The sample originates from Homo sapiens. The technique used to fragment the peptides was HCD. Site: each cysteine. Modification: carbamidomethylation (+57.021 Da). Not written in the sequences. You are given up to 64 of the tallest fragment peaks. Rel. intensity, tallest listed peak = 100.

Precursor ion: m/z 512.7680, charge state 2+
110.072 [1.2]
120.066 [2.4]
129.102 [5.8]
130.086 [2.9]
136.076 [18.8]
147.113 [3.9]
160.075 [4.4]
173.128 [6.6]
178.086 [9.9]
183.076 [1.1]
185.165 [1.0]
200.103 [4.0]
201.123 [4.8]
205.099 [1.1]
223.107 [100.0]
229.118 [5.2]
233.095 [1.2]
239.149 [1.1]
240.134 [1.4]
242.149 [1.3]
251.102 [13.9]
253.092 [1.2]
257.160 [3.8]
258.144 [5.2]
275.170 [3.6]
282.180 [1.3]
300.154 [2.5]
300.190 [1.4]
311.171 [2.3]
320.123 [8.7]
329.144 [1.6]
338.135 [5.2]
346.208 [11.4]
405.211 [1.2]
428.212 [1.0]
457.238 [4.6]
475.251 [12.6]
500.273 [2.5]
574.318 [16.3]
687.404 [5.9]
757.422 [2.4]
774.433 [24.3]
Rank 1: SYSLVEAQK 99%
PTMs: none
Elemental formula: C45H73N11O16
Calculated mass: 1023.5237 Da
Error: -2.2 ppm
Intensity explained: 89%
Bonds covered: 7 of 8
Protein match: Vascular cell adhesion protein 1 (VCAM1, P19320)
Measured neutral mass: 1023.521 Da
Order not shown by the fragments: S1-Y2
Marked peaks:
- y1+, 147.11
- y2+, 275.17
- y3+, 346.21
- y4+, 475.25
- y5+, 574.32
- y6+, 687.40
- y7+, 774.43
- b2+, 251.10
- b3+, 338.14
- y1-H2O+, 129.10
- y1-NH3+, 130.09
- y2-H2O+, 257.16
- y2-NH3+, 258.14
- y4-H2O+, 457.24
- b2-H2O+, 233.10
- b3-H2O+, 320.12
- a2+, 223.11
- internal SL-CO, 173.13
- internal AQ, 200.10
- internal SL, 201.12
- internal VE, 229.12
- internal SLV-H2O, 282.18
- internal VEA, 300.15
- internal SLV, 300.19
- internal EAQ, 329.14
- internal VEAQ, 428.21
- immonium Y, 136.08